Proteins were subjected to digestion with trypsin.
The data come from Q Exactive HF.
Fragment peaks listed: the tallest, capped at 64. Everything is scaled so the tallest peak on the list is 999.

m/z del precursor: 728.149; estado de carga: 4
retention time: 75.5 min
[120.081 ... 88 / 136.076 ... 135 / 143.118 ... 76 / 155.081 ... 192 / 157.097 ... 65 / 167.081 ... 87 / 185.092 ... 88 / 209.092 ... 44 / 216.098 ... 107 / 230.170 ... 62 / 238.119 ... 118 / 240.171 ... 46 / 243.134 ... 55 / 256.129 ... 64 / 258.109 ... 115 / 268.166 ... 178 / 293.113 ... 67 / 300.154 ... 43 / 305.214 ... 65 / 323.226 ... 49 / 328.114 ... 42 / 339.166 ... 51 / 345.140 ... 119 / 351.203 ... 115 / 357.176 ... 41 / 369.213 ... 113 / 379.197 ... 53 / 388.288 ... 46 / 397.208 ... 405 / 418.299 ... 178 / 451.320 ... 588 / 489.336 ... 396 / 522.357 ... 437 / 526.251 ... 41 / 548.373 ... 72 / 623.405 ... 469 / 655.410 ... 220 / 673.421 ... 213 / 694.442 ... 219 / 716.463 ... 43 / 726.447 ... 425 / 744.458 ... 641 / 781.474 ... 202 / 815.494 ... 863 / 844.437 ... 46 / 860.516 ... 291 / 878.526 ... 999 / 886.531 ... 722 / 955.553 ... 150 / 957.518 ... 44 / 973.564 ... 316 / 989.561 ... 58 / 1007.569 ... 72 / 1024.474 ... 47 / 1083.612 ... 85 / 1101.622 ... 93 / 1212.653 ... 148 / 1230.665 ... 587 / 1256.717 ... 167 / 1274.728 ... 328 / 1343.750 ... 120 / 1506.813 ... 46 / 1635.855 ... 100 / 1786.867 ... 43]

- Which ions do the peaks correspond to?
  451.320 -> y1 +K(+304.21); 522.357 -> y2 +A; 623.405 -> y3 +T; 694.442 -> y4 +A; 781.474 -> y5 +S; 878.526 -> y6 +P; 1007.569 -> y7 +E; 1274.728 -> y10 +PGL; 418.299 -> b1 +(+304.21)-I; 489.336 -> b2 +A; 673.421 -> b4 +PS; 744.458 -> b5 +A; 815.494 -> b6 +A; 886.531 -> b7 +A; 973.564 -> b8 +S; 1101.622 -> b9 +Q; 1230.665 -> b10 +E; 1343.750 -> b11 +L; 1506.813 -> b12 +Y; 1635.855 -> b13 +E; 860.516 -> y6-H2O; 989.561 -> y7-H2O; 1256.717 -> y10-H2O; 655.410 -> b4-H2O; 726.447 -> b5-H2O; 955.553 -> b8-H2O; 1083.612 -> b9-H2O; 1212.653 -> b10-H2O; 716.463 -> a5; 155.081 -> int PG; 157.097 -> int PS-CO; 167.081 -> int PS-H2O; 185.092 -> int PS; 216.098 -> int SQ; 238.119 -> int APS-H2O; 243.134 -> int EL; 256.129 -> int APS; 258.109 -> int QE; 268.166 -> int PGL; 293.113 -> int YE; 300.154 -> int GLE; 345.140 -> int SQE; 357.176 -> int PSAT; 397.208 -> int EPGL; 136.076 -> immonium Y; 305.214 -> tag ion

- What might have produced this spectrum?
  #1 (+304.21)-IAPSAAASQELYEPGLEPSATAK(+304.21) 0.99

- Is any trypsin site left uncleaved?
  Zero missed sites.

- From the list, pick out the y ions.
  y1, y2, y3, y4, y5, y6, y7 and y10.

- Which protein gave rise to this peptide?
  Spectrin repeat containing nuclear envelope protein 1 (Syne1, A0ABK0LEP2), residues 5917 to 5939.